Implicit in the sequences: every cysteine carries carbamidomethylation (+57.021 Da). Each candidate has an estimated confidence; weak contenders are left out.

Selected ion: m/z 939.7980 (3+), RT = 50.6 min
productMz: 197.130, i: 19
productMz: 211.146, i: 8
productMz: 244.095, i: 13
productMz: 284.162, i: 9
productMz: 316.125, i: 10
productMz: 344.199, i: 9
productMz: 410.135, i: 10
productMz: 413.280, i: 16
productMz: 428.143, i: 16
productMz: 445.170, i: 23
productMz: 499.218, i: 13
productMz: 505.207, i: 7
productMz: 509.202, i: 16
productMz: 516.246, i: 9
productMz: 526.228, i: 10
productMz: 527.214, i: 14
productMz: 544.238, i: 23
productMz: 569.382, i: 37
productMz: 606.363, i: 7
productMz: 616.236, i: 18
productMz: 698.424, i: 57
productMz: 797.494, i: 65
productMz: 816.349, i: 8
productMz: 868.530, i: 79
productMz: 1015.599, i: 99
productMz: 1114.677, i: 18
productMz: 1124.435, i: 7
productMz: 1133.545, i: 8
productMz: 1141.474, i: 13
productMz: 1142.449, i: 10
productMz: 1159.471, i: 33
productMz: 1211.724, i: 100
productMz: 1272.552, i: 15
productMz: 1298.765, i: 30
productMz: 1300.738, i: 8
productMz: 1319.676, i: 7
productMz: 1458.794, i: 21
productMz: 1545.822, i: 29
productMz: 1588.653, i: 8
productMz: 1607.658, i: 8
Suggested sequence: SGGNEVGGDGGSGQISCSPVFAVERPIAL
Reliability: 99%
Modified residues: only the fixed ones; Precursor error: +11.4 ppm; Matched intensity: 86%; From protein: Nucleoprotein (NP, A0A482JQU0); Position in protein: 448-476
Peak labels: 413.280: y4 | 569.382: y5 | 698.424: y6 | 797.494: y7 | 868.530: y8 | 1015.599: y9 | 1114.677: y10 | 1211.724: y11 | 606.363: y11^2+ | 1298.765: y12 | 1458.794: y13 | 1545.822: y14 | 316.125: b4 | 445.170: b5 | 544.238: b6 | 1159.471: b14 | 1272.552: b15 | 428.143: b5-17 | 526.228: b6-18 | 527.214: b6-17 | 1142.449: b14-17 | 1588.653: b18-18 | 516.246: a6 | 197.130: int. PV | 211.146: int. PI | 244.095: int. NE | 284.162: int. SPV | 344.199: int. PVF

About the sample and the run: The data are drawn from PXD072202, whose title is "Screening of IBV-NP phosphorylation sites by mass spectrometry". Species listed for the study: Influenza B virus and Influenza B virus (B/Yamanashi/61/2008). Gel band excised, destained, reduced with DTT, alkylated with iodoacetamide, digested overnight with trypsin; peptides extracted with 50% acetonitrile/0.5% formic acid, dried, redissolved in 0.1% formic acid; analysed on a Q Exactive. Sample conditions: strain: B/Yamanashi/61/2008; extract: in-gel tryptic digest. Peptides were generated by digestion with trypsin. The spectra were recorded on Q Exactive.